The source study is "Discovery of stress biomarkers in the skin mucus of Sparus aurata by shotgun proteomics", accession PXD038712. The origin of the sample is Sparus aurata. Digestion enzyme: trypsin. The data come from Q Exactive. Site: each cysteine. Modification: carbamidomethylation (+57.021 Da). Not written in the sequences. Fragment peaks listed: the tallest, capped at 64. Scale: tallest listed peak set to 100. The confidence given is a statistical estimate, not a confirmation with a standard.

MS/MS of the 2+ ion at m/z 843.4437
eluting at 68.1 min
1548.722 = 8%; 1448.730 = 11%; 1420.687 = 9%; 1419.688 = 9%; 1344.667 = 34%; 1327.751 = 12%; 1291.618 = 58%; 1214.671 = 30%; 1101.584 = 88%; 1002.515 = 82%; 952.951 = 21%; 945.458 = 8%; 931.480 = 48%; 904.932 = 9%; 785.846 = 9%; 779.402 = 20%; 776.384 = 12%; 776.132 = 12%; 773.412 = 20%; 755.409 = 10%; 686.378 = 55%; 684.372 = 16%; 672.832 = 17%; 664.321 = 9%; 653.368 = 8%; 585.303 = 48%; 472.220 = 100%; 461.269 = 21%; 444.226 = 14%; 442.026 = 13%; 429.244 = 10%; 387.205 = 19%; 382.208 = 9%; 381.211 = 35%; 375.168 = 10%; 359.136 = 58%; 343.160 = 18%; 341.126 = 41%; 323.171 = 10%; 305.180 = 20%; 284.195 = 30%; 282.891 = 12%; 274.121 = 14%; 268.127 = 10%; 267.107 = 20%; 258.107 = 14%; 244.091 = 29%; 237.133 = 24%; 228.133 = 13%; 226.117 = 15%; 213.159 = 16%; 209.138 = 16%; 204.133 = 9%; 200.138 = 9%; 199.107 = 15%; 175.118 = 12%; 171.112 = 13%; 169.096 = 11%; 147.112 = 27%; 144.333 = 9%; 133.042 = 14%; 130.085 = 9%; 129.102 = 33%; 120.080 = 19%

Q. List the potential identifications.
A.
#1 PTCLIVASASPQGVSAK (confidence 99%)

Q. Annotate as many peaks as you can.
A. {"y1 +K": 147.112, "y3 +SA": 305.180, "y5 +GV": 461.269, "y7 +PQ": 686.378, "y8 +S": 773.412, "y8++": 387.205, "y10 +SA": 931.480, "y11 +A": 1002.515, "y12 +V": 1101.584, "y13 +I": 1214.671, "y14 +L": 1327.751, "b2 +PT": 199.107, "b3 +C": 359.136, "b4 +L": 472.220, "b5 +I": 585.303, "b6 +V": 684.372, "b7 +A": 755.409, "y1-H2O": 129.102, "y1-NH3": 130.085, "y2-H2O": 200.138, "b3-H2O": 341.126, "a2": 171.112, "a4": 444.226, "internal-IV": 213.159, "internal-PQ": 226.117, "internal-CL": 274.121, "internal-IVA": 284.195, "internal-SASP": 343.160, "internal-TCL": 375.168, "internal-PQGV": 382.208, "imm. C(cam)": 133.042}

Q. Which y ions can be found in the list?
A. y1, y3, y5, y7, y8, y10, y11, y12, y13 and y14.

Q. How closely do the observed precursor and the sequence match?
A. m/z calculated: 843.4482. Resulting error: -5.3 ppm.